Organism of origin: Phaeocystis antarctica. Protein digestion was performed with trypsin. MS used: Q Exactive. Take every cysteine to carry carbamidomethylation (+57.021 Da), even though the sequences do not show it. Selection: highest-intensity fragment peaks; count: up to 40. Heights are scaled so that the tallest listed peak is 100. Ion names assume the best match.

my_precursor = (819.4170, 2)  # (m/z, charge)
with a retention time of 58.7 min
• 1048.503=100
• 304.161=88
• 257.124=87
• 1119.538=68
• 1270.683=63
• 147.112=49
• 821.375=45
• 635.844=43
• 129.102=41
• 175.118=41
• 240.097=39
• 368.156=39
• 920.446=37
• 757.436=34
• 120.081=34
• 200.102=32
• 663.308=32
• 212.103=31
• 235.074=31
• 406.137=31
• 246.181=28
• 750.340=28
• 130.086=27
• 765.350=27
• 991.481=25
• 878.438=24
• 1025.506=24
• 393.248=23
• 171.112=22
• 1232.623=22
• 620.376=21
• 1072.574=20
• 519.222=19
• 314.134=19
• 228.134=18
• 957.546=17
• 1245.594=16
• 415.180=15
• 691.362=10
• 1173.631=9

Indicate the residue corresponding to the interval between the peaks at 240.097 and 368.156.
Subtraction gives 128.059, which matches the residue mass of glutamine (Q) (128.059).

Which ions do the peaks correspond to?
147.112,y1
246.181,y2
393.248,y3
620.376,y5
757.436,y6
957.546,y8
1072.574,y9
1173.631,y10
1270.683,y11
635.844,y11++
240.097,b3
368.156,b4
1245.594,b12
129.102,y1-H2O
130.086,y1-NH3
691.362,y12-NH3++
212.103,a3
257.124,int GAQ
314.134,int PTD
415.180,int PTDT
120.081,imm. F

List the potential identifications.
[Gln->pyro-Glu]-QGAQPTDTVHNIFVK
Confidence: near certain, 99%

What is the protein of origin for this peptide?
Ribosomal protein S16 (rps16, G9FIB6), residues 59 to 73.

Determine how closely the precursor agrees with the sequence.
Taking 819.4177 as the calculated m/z, the error equals -0.9 ppm.

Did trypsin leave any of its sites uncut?
The peptide contains none.

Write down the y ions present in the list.
y1, y2, y3, y5, y6, y8, y9, y10 and y11.